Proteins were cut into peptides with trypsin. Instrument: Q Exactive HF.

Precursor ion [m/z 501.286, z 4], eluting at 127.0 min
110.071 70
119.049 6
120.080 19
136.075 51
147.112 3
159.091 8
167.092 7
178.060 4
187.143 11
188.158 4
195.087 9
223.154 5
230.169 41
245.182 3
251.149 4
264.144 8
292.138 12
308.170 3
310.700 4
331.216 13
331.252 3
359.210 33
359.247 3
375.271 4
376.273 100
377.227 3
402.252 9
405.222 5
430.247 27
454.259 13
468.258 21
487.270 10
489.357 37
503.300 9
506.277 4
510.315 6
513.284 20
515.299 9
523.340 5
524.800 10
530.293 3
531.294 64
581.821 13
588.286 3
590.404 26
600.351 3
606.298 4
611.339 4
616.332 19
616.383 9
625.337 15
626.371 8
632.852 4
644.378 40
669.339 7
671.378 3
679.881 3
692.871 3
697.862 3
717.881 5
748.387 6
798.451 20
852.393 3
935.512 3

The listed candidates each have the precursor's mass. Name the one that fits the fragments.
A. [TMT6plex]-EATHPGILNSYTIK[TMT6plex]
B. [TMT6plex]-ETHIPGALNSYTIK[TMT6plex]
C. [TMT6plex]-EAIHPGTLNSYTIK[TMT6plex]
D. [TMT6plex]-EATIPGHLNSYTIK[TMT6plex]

D ([TMT6plex]-EATIPGHLNSYTIK[TMT6plex]).

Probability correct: 99%
Labelled peaks: 376.273 y1; 489.357 y2; 245.182 y2^2+; 590.404 y3; 679.881 y10^2+; 359.210 b1; 430.247 b2; 531.294 b3; 644.378 b4; 798.451 b6; 935.512 b7; 468.258 b7^2+; 524.800 b8^2+; 581.821 b9^2+; 625.337 b10^2+; 359.247 y1-NH3; 513.284 b3-H2O; 626.371 b4-H2O; 616.332 b10-H2O^2+; 697.862 b11-H2O^2+; 748.387 b12-H2O^2+; 331.216 a1; 402.252 a2; 503.300 a3; 616.383 a4; 167.092 int(GH-CO); 195.087 int(GH); 223.154 int(HL-CO); 251.149 int(HL); 292.138 int(PGH); 308.170 int(GHL); 405.222 int(IPGH); 606.298 int(PGHLNS); 110.071 imm. H; 136.075 imm. Y; 230.169 tag ion